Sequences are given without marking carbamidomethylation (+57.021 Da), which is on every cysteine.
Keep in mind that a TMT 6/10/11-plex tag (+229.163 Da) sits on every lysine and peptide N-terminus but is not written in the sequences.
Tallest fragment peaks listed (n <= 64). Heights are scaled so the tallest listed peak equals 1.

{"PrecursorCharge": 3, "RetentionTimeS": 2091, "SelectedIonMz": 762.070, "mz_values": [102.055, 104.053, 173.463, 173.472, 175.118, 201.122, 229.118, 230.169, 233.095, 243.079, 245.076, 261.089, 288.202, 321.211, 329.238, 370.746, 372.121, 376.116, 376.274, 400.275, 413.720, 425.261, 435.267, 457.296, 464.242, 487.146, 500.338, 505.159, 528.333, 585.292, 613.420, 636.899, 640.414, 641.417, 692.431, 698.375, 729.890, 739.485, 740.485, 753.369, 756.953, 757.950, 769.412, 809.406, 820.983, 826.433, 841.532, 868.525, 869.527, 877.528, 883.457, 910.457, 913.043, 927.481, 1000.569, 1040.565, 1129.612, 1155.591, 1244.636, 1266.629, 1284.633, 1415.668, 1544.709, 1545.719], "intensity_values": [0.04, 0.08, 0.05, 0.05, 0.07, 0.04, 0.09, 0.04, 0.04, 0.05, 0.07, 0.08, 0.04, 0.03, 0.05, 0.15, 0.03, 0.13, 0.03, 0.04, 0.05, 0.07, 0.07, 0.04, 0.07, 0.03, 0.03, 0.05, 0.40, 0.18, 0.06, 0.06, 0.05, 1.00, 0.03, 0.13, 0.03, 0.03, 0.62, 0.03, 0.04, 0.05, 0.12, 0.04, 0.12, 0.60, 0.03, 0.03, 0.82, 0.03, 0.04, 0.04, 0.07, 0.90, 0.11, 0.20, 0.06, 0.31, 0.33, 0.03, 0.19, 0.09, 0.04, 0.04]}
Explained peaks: y1 (175.118), y2 (288.202), y3 (425.261), y4 (585.292), y5 (698.375), y6 (769.412), y7 (826.433), y7^2 (413.720), y8 (927.481), y8^2 (464.242), y9 (1040.565), y10 (1155.591), y11 (1284.633), y12 (1415.668), y13 (1544.709), b1 (329.238), b2 (400.275), b3 (457.296), b4 (528.333), b5 (641.417), b6 (740.485), b7 (869.527), b8 (1000.569), b9 (1129.612), b10 (1244.636), y7-17 (809.406), y8-17 (910.457), y11-18 (1266.629), a4 (500.338), a5 (613.420), a7 (841.532), int(VE-28) (201.122), int(VE) (229.118), int(EM-28) (233.095), int(EM-18) (243.079), int(ED) (245.076), int(EM) (261.089), int(MED) (376.116), int(EMED) (505.159), E immonium (102.055), M immonium (104.053), tag ion (230.169), y13 isotope (1545.719)
Ranking:
1) VAGALVEMEDITGAICHLR, probability 99%
Chemical formula: C95[13C]4H167N26[15N]O30S2
Bonds covered: 18 of 18
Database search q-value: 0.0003
Protein's organism: Chaetomium thermophilum
Precursor neutral mass: 2283.188 Da
Order taken from the database: none

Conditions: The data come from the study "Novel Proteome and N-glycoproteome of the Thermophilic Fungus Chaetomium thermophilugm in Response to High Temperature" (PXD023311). The sample was prepared from Thermochaetoides thermophila. Sample details: strain: CGMCC 3.17990; material: mycelium; medium: CCM medium; time: 3 days growth; temperature: 30, 50 and 55 °C mixed in one TMT set; fraction: 6. Proteolysis was carried out with trypsin. Mass spectrometer Q Exactive Plus, fragmentation HCD.